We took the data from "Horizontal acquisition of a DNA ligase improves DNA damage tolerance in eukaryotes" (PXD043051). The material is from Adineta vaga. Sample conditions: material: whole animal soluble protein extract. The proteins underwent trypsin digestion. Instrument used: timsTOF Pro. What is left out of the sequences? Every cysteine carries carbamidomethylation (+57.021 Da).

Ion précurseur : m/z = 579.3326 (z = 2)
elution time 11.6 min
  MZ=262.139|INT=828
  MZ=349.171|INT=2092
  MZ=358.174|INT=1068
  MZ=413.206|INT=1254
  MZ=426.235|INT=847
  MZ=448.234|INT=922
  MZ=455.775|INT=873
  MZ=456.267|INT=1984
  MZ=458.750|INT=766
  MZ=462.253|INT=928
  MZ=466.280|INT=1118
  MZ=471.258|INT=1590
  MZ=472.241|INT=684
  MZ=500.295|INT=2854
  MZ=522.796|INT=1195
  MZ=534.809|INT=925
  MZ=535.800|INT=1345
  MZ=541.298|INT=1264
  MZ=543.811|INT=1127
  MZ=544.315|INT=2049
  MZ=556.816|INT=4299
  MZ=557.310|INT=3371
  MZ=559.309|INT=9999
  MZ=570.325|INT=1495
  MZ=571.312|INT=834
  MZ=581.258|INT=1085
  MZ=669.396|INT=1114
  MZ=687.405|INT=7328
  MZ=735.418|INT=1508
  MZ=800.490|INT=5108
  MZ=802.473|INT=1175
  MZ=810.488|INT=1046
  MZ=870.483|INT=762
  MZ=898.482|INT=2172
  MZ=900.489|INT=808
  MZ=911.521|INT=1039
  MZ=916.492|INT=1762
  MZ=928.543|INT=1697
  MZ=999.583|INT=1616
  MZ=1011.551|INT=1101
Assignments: y2 (262.14), y3 (349.17), y4 (462.25), y5 (559.31), y6 (687.41), y7 (800.49), y8 (928.54), y9 (999.58), y9++ (500.30), y10++ (543.81), b4 (358.17), b5 (471.26), b10 (1011.55), y5-H2O (541.30), y6-H2O (669.40), y8-NH3 (911.52), y8-H2O++ (455.78), y8-NH3++ (456.27), y10-H2O++ (534.81), precursor-H2O++ (570.33), internal-PLSD (413.21)
Matches: {"ASAQIKPLSDK": "99%"}
Chemical formula: C50H88N14O17; Precursor mass error: +4.7 ppm; Matched intensity: 63%; Source protein: Uncharacterized protein (XAT740_LOCUS8216, A0A813ZUM7); Position in protein: 151-161; Neutral mass: 1156.651 Da